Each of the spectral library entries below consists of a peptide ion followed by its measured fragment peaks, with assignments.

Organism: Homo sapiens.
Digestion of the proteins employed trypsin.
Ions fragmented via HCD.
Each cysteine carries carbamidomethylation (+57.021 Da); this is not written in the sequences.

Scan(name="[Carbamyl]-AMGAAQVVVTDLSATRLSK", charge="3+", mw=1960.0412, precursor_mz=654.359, mzs=np.array([1289.727, 1190.678, 1091.609, 990.548, 924.004, 876.542, 875.526, 858.489, 849.478, 830.475, 829.976, 794.459, 762.454, 759.431, 758.944, 750.431, 694.913, 675.412, 669.308, 657.454, 645.381, 641.879, 608.347, 600.339, 546.309, 427.232, 398.241, 374.148, 362.137, 328.162, 303.147, 303.113, 299.172, 271.141, 260.107, 251.103, 246.092, 228.135, 226.119, 215.141, 203.085, 201.125, 200.103, 199.180, 199.146, 187.145, 183.150, 175.090, 173.129, 171.149, 155.082, 147.113, 143.118, 136.076, 130.087, 129.102, 129.066, 127.087, 120.081, 115.051, 110.072, 104.054, 102.056, 101.072]), intensities=np.array([20, 38, 39, 9, 11, 7, 29, 100, 7, 19, 10, 47, 11, 10, 7, 11, 17, 11, 11, 6, 34, 6, 6, 8, 7, 8, 7, 11, 10, 8, 6, 65, 21, 7, 24, 8, 30, 9, 6, 6, 9, 22, 38, 6, 6, 8, 10, 21, 28, 9, 11, 40, 6, 19, 21, 40, 11, 26, 51, 23, 28, 75, 9, 10]), ann=["y(12)", "y(11)", "y(10)", "y(9)", "y(18)++", "", "y(8)", "y(17)++", "y(17)-H2O++", "y(16)++ iso1", "y(16)++", "y(15)++", "y(7)", "", "y(14)++", "y(14)-NH3++", "y(13)++", "y(6)", "", "", "y(12)++", "", "", "", "y(10)++", "", "int AQVV", "b(4)", "", "int GAAQ", "", "b(3)", "int AQV", "int AAQ", "int MGA", "", "b(2)", "int QV", "", "", "", "int VT", "int AQ", "", "int VV", "", "", "", "int VT-CO", "int VV-CO", "", "y(1)", "", "", "y(1)-NH3", "y(1)-H2O", "int GA", "", "", "b(1)", "", "imm M", "", "imm Q"])
Confidence: secure, 99%

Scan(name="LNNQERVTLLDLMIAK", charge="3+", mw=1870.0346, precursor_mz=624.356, mzs=np.array([1070.600, 945.560, 885.467, 884.964, 879.484, 871.466, 833.479, 823.950, 822.465, 804.465, 803.474, 765.939, 740.354, 704.434, 690.384, 688.428, 634.378, 633.875, 611.317, 592.313, 575.356, 535.816, 465.250, 455.718, 453.211, 425.215, 408.189, 378.195, 370.174, 354.141, 342.206, 331.233, 283.140, 258.146, 258.109, 241.082, 240.099, 234.145, 229.119, 228.135, 218.151, 215.139, 211.108, 201.124, 200.139, 197.129, 187.144, 186.123, 183.150, 183.114, 173.128, 171.077, 169.134, 147.113, 141.102, 136.076, 130.086, 129.103, 129.066, 127.088, 120.081, 110.072, 102.056, 101.072]), intensities=np.array([34, 23, 32, 11, 55, 20, 11, 19, 61, 22, 50, 11, 23, 22, 46, 49, 33, 28, 11, 25, 48, 82, 40, 28, 21, 34, 22, 11, 27, 87, 11, 26, 30, 11, 23, 11, 42, 31, 25, 37, 58, 18, 33, 41, 29, 45, 24, 26, 22, 55, 46, 11, 45, 100, 21, 35, 34, 85, 33, 48, 76, 24, 30, 33]), ann=["", "", "", "", "y(15)++", "", "", "", "y(14)++", "", "y(7)", "", "", "", "y(6)", "", "", "", "", "", "y(5)", "", "", "", "b(4)-NH3", "", "", "b(6)++", "", "", "int LLD", "y(3)", "", "", "", "", "", "", "", "b(2)", "y(2)", "", "b(2)-NH3", "y(2)-NH3", "a(2)", "", "", "", "", "", "", "", "", "y(1)", "", "", "y(1)-NH3", "y(1)-H2O", "", "", "", "", "imm E", "imm Q"])
Confidence: secure, 99%

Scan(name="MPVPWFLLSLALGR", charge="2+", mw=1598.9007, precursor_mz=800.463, mzs=np.array([1469.817, 1371.827, 1272.757, 1175.700, 989.621, 872.906, 842.553, 729.465, 721.347, 686.416, 657.379, 636.882, 616.387, 607.325, 570.299, 544.296, 529.355, 436.974, 432.220, 431.210, 416.265, 328.171, 320.536, 299.059, 284.142, 280.168, 256.147, 249.161, 229.102, 227.086, 211.145, 201.125, 201.108, 199.056, 197.130, 175.121, 169.136, 169.100, 159.093, 159.079, 147.115, 136.077, 132.103, 131.082, 130.352, 129.104, 125.072, 120.140, 120.082, 110.072]), intensities=np.array([3, 13, 100, 18, 33, 3, 21, 23, 3, 3, 4, 38, 17, 3, 4, 4, 3, 3, 3, 13, 3, 63, 2, 2, 22, 4, 8, 2, 15, 5, 2, 2, 9, 3, 3, 4, 4, 2, 3, 2, 2, 10, 1, 1, 1, 3, 3, 1, 5, 2]), ann=["", "y(12)", "y(11)", "y(10)", "y(9)", "", "y(8)", "y(7)", "", "y(12)++", "int PWFLL", "y(11)++", "y(6)", "", "", "int PWFL", "y(5)", "", "", "int PWF", "y(4)", "b(3)", "", "", "int PW", "", "int PW-CO", "", "b(2)", "", "", "int LS", "a(2)", "", "int PV", "y(1)", "int PV-CO", "", "imm W", "", "", "", "", "", "", "", "", "", "imm F", ""])
Confidence: secure, 99%